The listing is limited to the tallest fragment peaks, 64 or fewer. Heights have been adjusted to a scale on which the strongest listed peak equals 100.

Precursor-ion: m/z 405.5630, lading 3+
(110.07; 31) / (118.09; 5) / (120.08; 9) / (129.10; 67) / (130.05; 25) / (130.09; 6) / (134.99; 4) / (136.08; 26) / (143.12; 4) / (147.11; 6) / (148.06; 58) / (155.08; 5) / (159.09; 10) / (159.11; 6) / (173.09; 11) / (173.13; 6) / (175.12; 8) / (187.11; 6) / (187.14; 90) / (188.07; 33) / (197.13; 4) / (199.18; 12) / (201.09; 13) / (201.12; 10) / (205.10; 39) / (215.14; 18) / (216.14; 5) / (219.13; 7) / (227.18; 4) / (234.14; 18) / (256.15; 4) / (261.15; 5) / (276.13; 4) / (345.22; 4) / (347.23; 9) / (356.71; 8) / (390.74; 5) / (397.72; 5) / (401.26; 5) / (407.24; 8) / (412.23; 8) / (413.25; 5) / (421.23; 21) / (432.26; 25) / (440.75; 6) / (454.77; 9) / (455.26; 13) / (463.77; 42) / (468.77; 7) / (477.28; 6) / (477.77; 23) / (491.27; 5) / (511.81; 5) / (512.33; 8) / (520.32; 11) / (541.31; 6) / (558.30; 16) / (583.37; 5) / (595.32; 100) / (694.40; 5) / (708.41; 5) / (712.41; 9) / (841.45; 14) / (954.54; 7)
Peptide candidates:
1. VRGAKAEEILE: almost certain
Modifications: none; Backbone bonds with an ion: 7 of 10; Source protein: Large ribosomal subunit protein uL5 (RPL11, P62913); Taxon: Homo sapiens; Residues whose order the peaks leave open: R2-K5
Marked peaks:
(110.07; 31) <n/a> / (118.09; 5) <n/a> / (120.08; 9) <b2-NH3++> / (129.10; 67) <n/a> / (130.05; 25) <y1-H2O> / (130.09; 6) <n/a> / (134.99; 4) <n/a> / (136.08; 26) <n/a> / (143.12; 4) <n/a> / (147.11; 6) <n/a> / (148.06; 58) <y1> / (155.08; 5) <n/a> / (159.09; 10) <n/a> / (159.11; 6) <n/a> / (173.09; 11) <n/a> / (173.13; 6) <n/a> / (175.12; 8) <n/a> / (187.11; 6) <n/a> / (187.14; 90) <n/a> / (188.07; 33) <n/a> / (197.13; 4) <n/a> / (199.18; 12) <n/a> / (201.09; 13) <n/a> / (201.12; 10) <n/a> / (205.10; 39) <n/a> / (215.14; 18) <n/a> / (216.14; 5) <n/a> / (219.13; 7) <n/a> / (227.18; 4) <n/a> / (234.14; 18) <n/a> / (256.15; 4) <n/a> / (261.15; 5) <y2> / (276.13; 4) <n/a> / (345.22; 4) <n/a> / (347.23; 9) <n/a> / (356.71; 8) <b7++> / (390.74; 5) <n/a> / (397.72; 5) <n/a> / (401.26; 5) <n/a> / (407.24; 8) <n/a> / (412.23; 8) <b8-H2O++> / (413.25; 5) <n/a> / (421.23; 21) <b8++> / (432.26; 25) <n/a> / (440.75; 6) <n/a> / (454.77; 9) <n/a> / (455.26; 13) <n/a> / (463.77; 42) <n/a> / (468.77; 7) <b9-H2O++> / (477.28; 6) <n/a> / (477.77; 23) <b9++> / (491.27; 5) <n/a> / (511.81; 5) <n/a> / (512.33; 8) <b5> / (520.32; 11) <n/a> / (541.31; 6) <n/a> / (558.30; 16) <y10++> / (583.37; 5) <b6> / (595.32; 100) <n/a> / (694.40; 5) <b7-H2O> / (708.41; 5) <n/a> / (712.41; 9) <b7> / (841.45; 14) <b8> / (954.54; 7) <b9>

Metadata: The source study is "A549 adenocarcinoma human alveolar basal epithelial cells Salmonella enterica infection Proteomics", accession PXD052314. Species in the dataset: Escherichia coli and Homo sapiens. The sample: strain: A549; material: cells. Which protease was used? None; the peptides were measured undigested. Tandem mass spectra were obtained on Orbitrap Exploris 480 by means of HCD fragmentation.